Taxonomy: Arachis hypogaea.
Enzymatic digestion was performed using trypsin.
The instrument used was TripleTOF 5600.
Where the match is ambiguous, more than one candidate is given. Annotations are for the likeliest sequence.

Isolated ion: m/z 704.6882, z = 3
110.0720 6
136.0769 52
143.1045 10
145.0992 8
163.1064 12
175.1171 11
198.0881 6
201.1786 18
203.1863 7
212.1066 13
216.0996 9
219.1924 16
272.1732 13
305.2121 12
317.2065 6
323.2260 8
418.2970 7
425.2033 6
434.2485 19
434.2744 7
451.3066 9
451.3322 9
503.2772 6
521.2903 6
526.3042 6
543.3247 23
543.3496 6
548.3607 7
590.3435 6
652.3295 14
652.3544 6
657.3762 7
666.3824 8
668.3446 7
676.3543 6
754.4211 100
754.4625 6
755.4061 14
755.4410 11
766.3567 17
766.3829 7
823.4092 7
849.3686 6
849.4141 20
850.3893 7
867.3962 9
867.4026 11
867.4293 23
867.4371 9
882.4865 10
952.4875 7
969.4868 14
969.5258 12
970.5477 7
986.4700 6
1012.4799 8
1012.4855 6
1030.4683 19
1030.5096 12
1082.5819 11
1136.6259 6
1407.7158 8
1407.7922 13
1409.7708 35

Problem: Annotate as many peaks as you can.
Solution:
y1 175.1171
y5 543.3247
y6 657.3762
y7 754.4211
y8 882.4865
y9 969.5258
y10 1082.5819
b1 434.2485
b2 521.2903
b3 652.3295
b4 766.3829
b5 867.4293
b6 1030.4683
y5-NH3 526.3042
y9-NH3 952.4875
b2-H2O 503.2772
b5-H2O 849.4141
b5-NH3 850.3893
b6-H2O 1012.4799
int NT-H2O 198.0881
int NT 216.0996
Y immonium 136.0769
whole tag 305.2121

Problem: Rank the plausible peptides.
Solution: [iTRAQ8plex]-ESMNTYLSQPNPVTAR 99%